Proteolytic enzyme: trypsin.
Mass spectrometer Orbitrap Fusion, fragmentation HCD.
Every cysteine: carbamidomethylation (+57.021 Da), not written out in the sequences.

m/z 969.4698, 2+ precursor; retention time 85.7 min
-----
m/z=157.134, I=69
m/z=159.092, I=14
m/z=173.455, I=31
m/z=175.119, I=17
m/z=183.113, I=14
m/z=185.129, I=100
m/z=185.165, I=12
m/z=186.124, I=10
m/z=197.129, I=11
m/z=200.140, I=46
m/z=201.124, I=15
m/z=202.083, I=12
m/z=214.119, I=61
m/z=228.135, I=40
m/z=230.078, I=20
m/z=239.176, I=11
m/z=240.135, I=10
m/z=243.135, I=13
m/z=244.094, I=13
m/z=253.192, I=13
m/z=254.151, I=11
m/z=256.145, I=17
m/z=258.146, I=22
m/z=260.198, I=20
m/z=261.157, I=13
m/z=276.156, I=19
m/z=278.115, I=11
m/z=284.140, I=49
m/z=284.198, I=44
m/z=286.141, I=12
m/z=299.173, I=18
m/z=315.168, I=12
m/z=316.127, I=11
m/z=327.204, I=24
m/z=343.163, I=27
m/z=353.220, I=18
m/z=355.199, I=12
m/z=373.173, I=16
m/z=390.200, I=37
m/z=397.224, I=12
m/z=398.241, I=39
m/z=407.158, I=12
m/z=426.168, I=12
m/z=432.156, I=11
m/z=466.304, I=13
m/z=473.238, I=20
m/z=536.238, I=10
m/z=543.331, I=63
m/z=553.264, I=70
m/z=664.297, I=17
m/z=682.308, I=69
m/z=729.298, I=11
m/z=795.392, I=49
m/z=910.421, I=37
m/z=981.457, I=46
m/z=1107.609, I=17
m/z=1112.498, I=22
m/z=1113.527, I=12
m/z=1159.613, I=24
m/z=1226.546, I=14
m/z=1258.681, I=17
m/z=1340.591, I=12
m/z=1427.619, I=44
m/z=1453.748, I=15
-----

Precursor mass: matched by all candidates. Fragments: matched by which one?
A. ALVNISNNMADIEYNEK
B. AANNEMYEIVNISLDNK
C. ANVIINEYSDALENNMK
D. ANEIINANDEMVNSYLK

Option A: ALVNISNNMADIEYNEK.

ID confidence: 99%
What each peak is: 185.129 b2, 553.264 y4, 682.308 y5, 157.134 a2, 214.119 internal VN, 795.392 y6, 981.457 y8, 200.140 internal NI-CO, 1427.619 y12, 284.198 b3, 228.135 internal NI, 398.241 b4, 390.200 y3, 910.421 y7, 327.204 internal LVN, 258.146 y2-H2O, 1112.498 y9, 276.156 y2, 664.297 y5-H2O, 373.173 y3-NH3, 201.124 internal IS, 183.113 internal IS-H2O, 1226.546 y10, 244.094 internal NE, 243.135 internal IE, 202.083 internal SN, 315.168 internal NIS, 407.158 internal EYN, 1340.591 y11, 432.156 internal NMAD, 278.115 internal YN, 316.127 internal SNN, 186.124 internal VN-CO, 536.238 y4-NH3